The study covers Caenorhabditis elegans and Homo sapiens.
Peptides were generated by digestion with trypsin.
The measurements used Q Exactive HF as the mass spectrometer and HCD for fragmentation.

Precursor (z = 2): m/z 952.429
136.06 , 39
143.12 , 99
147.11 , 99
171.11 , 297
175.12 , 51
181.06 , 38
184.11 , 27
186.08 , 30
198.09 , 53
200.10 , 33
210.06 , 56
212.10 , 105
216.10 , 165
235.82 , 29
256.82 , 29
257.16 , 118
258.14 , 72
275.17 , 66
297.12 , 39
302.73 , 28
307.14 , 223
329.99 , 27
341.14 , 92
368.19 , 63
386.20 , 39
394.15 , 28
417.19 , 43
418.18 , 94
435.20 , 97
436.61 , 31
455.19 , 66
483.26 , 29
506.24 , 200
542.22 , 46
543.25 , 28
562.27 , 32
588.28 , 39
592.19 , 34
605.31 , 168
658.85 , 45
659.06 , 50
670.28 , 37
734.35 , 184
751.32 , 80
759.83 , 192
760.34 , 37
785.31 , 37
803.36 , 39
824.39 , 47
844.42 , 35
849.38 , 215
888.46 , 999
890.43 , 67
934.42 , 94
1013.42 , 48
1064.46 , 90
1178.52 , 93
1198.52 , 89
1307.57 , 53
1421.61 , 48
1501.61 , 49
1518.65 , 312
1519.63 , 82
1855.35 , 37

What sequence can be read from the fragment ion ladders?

For the precursor at m/z 952.429 in charge state 2+, the neutral mass is 1902.843 Da.

y ladder from the C-terminus, baseline water + proton = 19.018:
y1 147.11: +128.09 = K
y2 307.14: +160.03 = C(+57.02)
y3 435.20: +128.06 = Q
y4 506.24: +71.04 = A
y5 605.31: +99.07 = V
y6 734.35: +129.04 = E
y7 849.38: +115.03 = possibly D
y9 1064.46: +215.08 = a gap that could be N + T, or Q + S
y11 1307.57: +243.11 = a gap that could be D + K, or G + W
y12 1421.61: +114.04 = N
y13 1518.65: +97.04 = P
What is left from the last y ion to MH+: 385.20 = a stretch of undetermined residues

b ladder as read from the N-terminus, with a proton (1.007) as the base:
b2 171.11: +170.10 = a gap that could be A + V, or G + L/I
b3 258.14: +87.03 = S
b4 386.20: +128.06 = Q
b5 483.26: +97.06 = P

Result: [170.10 Da]SQPN[243.11 Da][215.08 Da][115.03 Da]EVAQC[+57.0215]K, incomplete where a mass is shown.

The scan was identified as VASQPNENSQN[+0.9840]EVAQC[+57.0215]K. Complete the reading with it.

170.10: VA, 170.106 by calculation
243.11: EN, 243.086 by calculation
215.08: SQ, 215.091 by calculation
115.03: N[+0.9840], 115.027 by calculation
Whole peptide: calculated 1902.838 Da, measured 1902.843.

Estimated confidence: high
Marked peaks: {"y_13": 1518.65, "b_2": 171.11, "y_2": 307.14, "y_7": 849.38, "y_4": 506.24, "y_13 2+": 759.83, "y_6": 734.35, "y_5": 605.31, "internal-SQ": 216.10, "internal-PN": 212.10, "y_1": 147.11, "a_2": 143.12, "y_3": 435.20, "y_3-NH3": 418.18, "y_10": 1178.52, "internal-PNE": 341.14, "y_9": 1064.46, "y_13-NH3 2+": 751.32, "b_3": 258.14, "internal-PNEN": 455.19, "b_4-H2O": 368.19, "y_11": 1307.57, "internal-SQ-H2O": 198.09, "y_13-NH3": 1501.61, "y_12": 1421.61, "internal-PNENS": 542.22, "y_3-H2O": 417.19, "y_5-NH3": 588.28, "b_4": 386.20, "internal-PNENSQ": 670.28, "internal-AQ": 200.10, "b_5": 483.26, "internal-PN-CO": 184.11}